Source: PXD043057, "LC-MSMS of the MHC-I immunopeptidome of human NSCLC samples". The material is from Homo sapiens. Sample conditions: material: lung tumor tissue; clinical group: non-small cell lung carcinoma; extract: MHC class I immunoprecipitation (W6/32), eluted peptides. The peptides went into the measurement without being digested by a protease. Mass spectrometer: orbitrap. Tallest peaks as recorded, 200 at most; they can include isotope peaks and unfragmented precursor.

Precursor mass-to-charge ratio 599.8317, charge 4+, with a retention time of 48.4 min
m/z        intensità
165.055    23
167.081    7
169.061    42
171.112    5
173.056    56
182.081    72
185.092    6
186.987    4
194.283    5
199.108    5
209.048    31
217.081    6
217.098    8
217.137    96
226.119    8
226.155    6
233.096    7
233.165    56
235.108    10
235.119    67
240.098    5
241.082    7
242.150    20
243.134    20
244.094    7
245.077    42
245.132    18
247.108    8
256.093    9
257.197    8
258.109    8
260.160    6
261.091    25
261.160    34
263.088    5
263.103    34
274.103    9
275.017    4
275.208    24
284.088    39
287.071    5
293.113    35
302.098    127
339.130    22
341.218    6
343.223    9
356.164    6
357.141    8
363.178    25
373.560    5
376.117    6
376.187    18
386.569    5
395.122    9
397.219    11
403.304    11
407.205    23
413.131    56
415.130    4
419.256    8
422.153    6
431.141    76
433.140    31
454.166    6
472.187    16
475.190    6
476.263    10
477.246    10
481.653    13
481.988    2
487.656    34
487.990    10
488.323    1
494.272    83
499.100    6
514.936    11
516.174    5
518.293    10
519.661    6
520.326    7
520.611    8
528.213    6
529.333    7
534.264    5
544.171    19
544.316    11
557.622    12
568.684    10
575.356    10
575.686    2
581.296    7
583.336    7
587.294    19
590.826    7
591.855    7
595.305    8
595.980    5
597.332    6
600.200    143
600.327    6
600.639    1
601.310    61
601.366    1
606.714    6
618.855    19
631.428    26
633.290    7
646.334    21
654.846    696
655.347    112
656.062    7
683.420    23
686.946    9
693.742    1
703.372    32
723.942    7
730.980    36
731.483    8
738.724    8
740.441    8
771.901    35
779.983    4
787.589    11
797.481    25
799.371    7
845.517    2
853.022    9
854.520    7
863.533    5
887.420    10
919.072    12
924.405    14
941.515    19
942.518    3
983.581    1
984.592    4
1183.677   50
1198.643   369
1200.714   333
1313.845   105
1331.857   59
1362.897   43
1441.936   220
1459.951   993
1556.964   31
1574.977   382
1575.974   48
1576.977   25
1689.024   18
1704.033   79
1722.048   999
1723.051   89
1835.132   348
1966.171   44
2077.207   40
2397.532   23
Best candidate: (+42.01)-SGDEMIFDPTMSKKKKKKKK
Chance of being right: 0.99
Could also be: n/a
Precursor mass error: +0.4 ppm | Bond coverage: 11 of 19 | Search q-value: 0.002 | Protein: Eukaryotic translation initiation factor 2 subunit 2 (EIF2S2, P20042) | Residues: 2-21 | Measured neutral mass: 2395.298 Da | Order not fixed by the main ion series: S1-D3, M11-K14
Matched peaks: 275.208 is y2, 403.304 is y3, 787.589 is y6, 631.428 is y10^2, 1362.897 is y11, 1459.951 is y12, 1574.977 is y13, 1722.048 is y14, 1835.132 is y15, 1966.171 is y16, 983.581 is y16^2, 656.062 is y16^3, 302.098 is b3, 431.141 is b4, 257.197 is y2-H2O, 1441.936 is y12-H2O, 1556.964 is y13-H2O, 1704.033 is y14-H2O, 2077.207 is y17-H2O, 169.061 is b2-H2O, 284.088 is b3-H2O, 413.131 is b4-H2O, 544.171 is b5-H2O, 274.103 is a3, 171.112 is internal-PT-CO, 173.056 is internal-GD, 199.108 is internal-PT, 217.081 is internal-DE-CO, 217.137 is internal-MI-CO, 233.096 is internal-TM, 233.165 is internal-IF-CO, 235.108 is internal-FD-CO, 245.077 is internal-DE, 245.132 is internal-MI, 261.091 is internal-EM, 261.160 is internal-IF, 263.103 is internal-FD, 376.117 is internal-DEM, 376.187 is internal-IFD, 433.140 is internal-GDEM, 1575.974 is y13 isotope, 1576.977 is y13 2nd isotope, 1723.051 is y14 isotope